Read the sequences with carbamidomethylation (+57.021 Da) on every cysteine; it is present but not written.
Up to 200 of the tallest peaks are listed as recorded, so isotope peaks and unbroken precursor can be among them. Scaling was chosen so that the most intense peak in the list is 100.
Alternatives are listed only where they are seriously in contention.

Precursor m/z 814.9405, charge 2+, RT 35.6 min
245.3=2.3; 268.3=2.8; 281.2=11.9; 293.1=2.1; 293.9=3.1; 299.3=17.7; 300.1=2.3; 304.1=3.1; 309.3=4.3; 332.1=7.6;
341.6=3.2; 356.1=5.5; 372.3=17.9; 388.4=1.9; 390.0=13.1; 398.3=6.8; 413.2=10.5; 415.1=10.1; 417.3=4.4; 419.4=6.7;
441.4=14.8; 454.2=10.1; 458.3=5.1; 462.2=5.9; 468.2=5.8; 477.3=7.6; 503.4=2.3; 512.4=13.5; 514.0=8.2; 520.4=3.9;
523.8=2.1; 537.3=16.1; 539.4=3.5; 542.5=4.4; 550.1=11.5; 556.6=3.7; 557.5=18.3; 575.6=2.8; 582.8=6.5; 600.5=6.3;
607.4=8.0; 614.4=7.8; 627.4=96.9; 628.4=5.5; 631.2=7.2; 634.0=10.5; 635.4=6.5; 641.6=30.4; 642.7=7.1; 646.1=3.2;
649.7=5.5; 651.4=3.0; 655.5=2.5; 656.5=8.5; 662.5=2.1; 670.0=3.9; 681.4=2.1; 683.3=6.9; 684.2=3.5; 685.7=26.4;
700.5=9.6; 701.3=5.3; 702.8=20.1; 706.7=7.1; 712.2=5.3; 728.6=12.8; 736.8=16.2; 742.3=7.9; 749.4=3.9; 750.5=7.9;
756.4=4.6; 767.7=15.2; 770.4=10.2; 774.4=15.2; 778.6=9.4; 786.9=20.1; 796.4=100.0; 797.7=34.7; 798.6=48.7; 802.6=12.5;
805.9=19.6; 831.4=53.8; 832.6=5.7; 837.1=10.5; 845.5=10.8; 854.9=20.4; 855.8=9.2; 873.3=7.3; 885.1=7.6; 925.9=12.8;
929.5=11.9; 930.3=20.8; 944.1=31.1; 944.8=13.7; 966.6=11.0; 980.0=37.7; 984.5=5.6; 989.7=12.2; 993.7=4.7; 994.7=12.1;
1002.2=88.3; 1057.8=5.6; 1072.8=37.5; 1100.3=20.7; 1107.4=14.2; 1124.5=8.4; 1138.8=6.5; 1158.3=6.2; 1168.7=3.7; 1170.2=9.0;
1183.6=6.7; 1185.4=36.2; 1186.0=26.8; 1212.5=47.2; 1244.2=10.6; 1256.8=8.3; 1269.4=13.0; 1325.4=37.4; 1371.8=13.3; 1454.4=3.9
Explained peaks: 304.1 [y2], 417.3 [y3], 512.4 [y4-H2O], 539.4 [b6-H2O], 557.5 [b6], 627.4 [y5], 628.4 [y5 isotope], 756.4 [y6-H2O], 770.4 [a8 or y14-H2O^2], 774.4 [y6], 798.6 [b8], 805.9 [precursor-H2O^2], 831.4 [y7], 832.6 [y7 isotope], 984.5 [b10-H2O], 1072.8 [y9], 1168.7 [y10-NH3], 1185.4 [y10], 1212.5 [b12], 1256.8 [y11], 1371.8 [y12]
Best candidate: AVSDAIQLGM[+15.9949]PLIER
P(correct): 0.99
Other candidates: none close
Elemental formula: C70H121N19O23S | Calculated mass: 1627.8603 Da | Precursor mass error: +3.7 ppm | Share of listed intensity explained: 28% | Bond coverage: 9 of 14 | Measured neutral mass: 1627.866 Da

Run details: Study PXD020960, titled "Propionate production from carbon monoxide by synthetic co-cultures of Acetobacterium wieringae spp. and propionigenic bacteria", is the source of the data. Organisms in this study: Acetobacterium wieringae and Anaerotignum neopropionicum DSM 3847. Cell pellets lysed in SDS buffer with sonication; 60 µg protein run shortly on SDS-PAGE, lane cut into four slices, reduced, alkylated, in-gel trypsin digested, C18 cleanup; nanoLC C18 reversed phase, LTQ-Orbitrap XL positive mode, data-dependent CID MS/MS, label-free quantitation. Conditions of this sample: strain: Acetobacterium wieringae strain JM + Anaerotignum neopropionicum DSM 3847; material: cell pellet; treatment: carbon monoxide with 20 mM acetate; medium: basal medium with 1 mM formate, 0.1 g/L yeast extract, 20 mM acetate, CO/N2/CO2 (50:30:20) headspace; time: day 15; extract: SDS lysate, in-gel trypsin digest; fraction: gel slice 2. Proteins were cut into peptides with trypsin. How were the ions fragmented? By CID. Fragment masses are of low resolution, good to about 0.5 m/z.